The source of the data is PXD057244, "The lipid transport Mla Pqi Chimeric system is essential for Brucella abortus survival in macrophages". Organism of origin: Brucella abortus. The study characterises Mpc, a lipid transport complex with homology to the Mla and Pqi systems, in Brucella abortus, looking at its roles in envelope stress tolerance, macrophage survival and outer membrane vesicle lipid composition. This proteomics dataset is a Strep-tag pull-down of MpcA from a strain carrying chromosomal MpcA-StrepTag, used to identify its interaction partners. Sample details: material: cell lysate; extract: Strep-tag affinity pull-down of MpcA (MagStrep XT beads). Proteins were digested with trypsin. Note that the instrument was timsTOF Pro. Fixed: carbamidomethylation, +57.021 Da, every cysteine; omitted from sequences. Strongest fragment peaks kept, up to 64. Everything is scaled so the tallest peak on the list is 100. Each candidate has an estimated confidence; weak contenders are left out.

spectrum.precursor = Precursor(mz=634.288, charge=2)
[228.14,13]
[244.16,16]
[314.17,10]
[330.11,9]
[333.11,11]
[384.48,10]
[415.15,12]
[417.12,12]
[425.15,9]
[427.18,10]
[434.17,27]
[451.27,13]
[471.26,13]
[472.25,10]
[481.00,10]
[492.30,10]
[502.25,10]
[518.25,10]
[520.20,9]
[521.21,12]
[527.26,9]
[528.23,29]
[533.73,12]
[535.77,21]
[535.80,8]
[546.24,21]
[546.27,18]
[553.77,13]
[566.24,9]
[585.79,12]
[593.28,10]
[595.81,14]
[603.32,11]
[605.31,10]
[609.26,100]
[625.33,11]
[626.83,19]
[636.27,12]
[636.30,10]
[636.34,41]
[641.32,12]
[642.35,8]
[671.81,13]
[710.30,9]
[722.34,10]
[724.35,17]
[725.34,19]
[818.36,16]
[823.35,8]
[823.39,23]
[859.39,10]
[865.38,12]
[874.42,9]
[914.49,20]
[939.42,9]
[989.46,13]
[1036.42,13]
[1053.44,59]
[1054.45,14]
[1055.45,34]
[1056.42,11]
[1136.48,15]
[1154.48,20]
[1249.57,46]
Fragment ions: [(609.26, "y5"), (722.34, "y6"), (823.39, "y7"), (1053.44, "y9"), (1154.48, "y10"), (546.24, "b5"), (859.39, "b8"), (520.20, "y4-18"), (874.42, "y8-64"), (1036.42, "y9-17"), (1136.48, "y10-18"), (427.18, "b4-18"), (528.23, "b5-18"), (641.32, "b6-18"), (518.25, "a5"), (314.17, "internal IAE")]
Peptide matches:
* LTDDTIAEM(ox)DK (prob. 0.99)
PTMs: oxidation on M9; Chemical formula: C51H86N12O23S; Matched intensity: 34%; Backbone bonds with an ion: 6 of 10; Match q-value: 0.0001; Protein match: Ribosome-recycling factor (frr, Q57CY0); Organism: Brucella abortus; Measured neutral mass: 1266.561 Da; Order taken from the database: A7-E8, M9-K11